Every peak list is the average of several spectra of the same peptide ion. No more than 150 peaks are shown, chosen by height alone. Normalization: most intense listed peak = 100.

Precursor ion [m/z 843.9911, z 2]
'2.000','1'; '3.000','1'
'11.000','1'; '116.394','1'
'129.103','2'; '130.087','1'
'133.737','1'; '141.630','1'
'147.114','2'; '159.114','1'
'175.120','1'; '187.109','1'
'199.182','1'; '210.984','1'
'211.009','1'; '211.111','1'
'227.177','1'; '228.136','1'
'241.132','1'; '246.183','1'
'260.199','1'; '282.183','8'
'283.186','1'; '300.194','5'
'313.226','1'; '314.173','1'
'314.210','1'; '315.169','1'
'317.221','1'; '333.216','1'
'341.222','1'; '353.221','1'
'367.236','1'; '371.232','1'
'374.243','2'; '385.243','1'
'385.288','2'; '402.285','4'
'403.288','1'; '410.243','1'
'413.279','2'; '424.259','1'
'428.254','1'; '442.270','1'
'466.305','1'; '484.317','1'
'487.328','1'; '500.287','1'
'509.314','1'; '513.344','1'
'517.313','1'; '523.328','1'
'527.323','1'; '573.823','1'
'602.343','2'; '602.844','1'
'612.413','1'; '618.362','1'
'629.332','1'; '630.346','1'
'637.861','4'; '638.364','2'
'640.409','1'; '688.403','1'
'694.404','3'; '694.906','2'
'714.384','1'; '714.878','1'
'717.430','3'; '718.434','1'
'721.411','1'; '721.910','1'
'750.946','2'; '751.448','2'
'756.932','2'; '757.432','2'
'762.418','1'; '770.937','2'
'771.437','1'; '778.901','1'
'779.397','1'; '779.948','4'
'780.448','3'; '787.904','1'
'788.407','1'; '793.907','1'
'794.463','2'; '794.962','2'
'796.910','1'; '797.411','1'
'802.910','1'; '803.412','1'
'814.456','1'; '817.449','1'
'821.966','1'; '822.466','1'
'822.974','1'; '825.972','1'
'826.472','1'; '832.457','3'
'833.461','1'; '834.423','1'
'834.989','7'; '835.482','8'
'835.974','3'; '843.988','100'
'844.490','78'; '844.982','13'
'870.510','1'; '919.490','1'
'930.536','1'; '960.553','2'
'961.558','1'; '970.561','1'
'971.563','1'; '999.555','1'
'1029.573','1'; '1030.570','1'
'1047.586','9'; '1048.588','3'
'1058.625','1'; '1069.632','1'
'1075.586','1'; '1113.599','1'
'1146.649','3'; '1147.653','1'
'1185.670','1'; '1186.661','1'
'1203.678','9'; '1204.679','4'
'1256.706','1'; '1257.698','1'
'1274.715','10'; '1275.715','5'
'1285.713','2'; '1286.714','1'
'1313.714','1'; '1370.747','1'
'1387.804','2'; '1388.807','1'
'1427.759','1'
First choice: VSLIAGVSKDVTDRVK, very strong, 99%
PTMs: none | Intensity explained: 87% | Bond coverage: 15 of 15 | Taxon: Escherichia coli | Residues the ladder does not order: none
Annotated peaks: 129.103 (y1-H2O); 130.087 (y1-NH3); 147.114 (y1); 159.114 (a2); 187.109 (b2); 199.182 (internal-LI-CO); 227.177 (internal-LI); 228.136 (internal-AGV); 246.183 (y2); 282.183 (b3-H2O); 283.186 (b3-H2O+i); 300.194 (b3); 314.210 (internal-SLI); 315.169 (internal-AGVS); 341.222 (internal-IAGV); 385.243 (internal-SLIA); 385.288 (a4); 402.285 (y3); 403.288 (y3+i); 413.279 (b4); 466.305 (b5-H2O); 484.317 (b5); 500.287 (y4-NH3); 517.313 (y4); 523.328 (b6-H2O); 602.343 (y11^2); 602.844 (y11^2+i); 612.413 (a7); 618.362 (y5); 637.861 (y12^2); 638.364 (y12^2+i); 640.409 (b7); 694.404 (y13^2); 694.906 (y13^2+i); 717.430 (y6); 718.434 (y6+i); 721.411 (b14^2); 721.910 (b14^2+i); 750.946 (y14^2); 751.448 (y14^2+i); 770.937 (b15^2); 771.437 (b15^2+i); 794.463 (y15^2); 794.962 (y15^2+i); 832.457 (y7); 833.461 (y7+i); 834.989 (p-H2O^2); 835.482 (p-NH3^2); 835.974 (p-NH3^2+i); 843.988 (p^2); 844.490 (p^2+i); 844.982 (p^2+2i); 960.553 (y8); 961.558 (y8+i); 970.561 (b10); 971.563 (b10+i); 1029.573 (y9-H2O); 1030.570 (y9-H2O+i); 1047.586 (y9); 1048.588 (y9+i); 1069.632 (b11); 1146.649 (y10); 1147.653 (y10+i); 1185.670 (y11-H2O); 1186.661 (y11-H2O+i); 1203.678 (y11); 1204.679 (y11+i); 1256.706 (y12-H2O); 1257.698 (a13); 1274.715 (y12); 1275.715 (y12+i); 1285.713 (b13); 1286.714 (b13+i); 1387.804 (y13); 1388.807 (y13+i)

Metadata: In terms of species, the sample is from Escherichia coli. How were the ions fragmented? By HCD.